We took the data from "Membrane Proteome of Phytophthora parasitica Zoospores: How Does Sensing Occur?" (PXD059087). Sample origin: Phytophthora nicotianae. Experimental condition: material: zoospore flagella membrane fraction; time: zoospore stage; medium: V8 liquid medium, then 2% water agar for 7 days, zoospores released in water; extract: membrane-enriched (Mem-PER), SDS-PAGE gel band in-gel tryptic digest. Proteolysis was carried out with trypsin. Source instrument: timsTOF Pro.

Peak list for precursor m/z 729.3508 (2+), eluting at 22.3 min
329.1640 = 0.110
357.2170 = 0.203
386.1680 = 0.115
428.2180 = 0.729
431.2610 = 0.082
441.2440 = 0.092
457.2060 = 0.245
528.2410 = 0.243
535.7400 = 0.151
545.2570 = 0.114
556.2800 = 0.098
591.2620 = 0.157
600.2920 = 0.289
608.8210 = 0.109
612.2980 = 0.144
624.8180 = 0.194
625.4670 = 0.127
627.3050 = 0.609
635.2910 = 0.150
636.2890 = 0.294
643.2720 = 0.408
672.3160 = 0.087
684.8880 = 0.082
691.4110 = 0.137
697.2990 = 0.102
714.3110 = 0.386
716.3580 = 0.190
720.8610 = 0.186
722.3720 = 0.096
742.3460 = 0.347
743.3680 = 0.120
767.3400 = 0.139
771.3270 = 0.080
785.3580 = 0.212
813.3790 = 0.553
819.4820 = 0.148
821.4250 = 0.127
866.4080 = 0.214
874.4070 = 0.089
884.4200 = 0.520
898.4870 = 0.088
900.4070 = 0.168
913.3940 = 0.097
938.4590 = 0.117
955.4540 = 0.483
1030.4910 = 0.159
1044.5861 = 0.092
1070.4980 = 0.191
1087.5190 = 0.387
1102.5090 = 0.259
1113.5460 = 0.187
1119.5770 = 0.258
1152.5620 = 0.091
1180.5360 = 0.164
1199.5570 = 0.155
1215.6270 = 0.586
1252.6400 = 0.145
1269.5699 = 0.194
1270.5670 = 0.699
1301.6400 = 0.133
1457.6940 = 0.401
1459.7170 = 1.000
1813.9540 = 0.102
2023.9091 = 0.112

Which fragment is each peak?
{"y8+": 716.3580, "y11+": 1030.4910, "b5+": 428.2180, "b6+": 556.2800, "b7+": 627.3050, "b8+": 742.3460, "b9+": 813.3790, "b10+": 884.4200, "b11+": 955.4540, "b12+": 1070.4980, "b14+": 1269.5699, "b10-H2O+": 866.4080, "b13-H2O+": 1180.5360, "precursor+": 1457.6940, "int(AQAD)": 386.1680}

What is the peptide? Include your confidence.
{"VDAAAQADAAADQAAV": "99%"}

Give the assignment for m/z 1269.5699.
The signal at m/z 1269.5699 is annotated b14+: the first 14 residues (VDAAAQADAAADQA), charge 1+.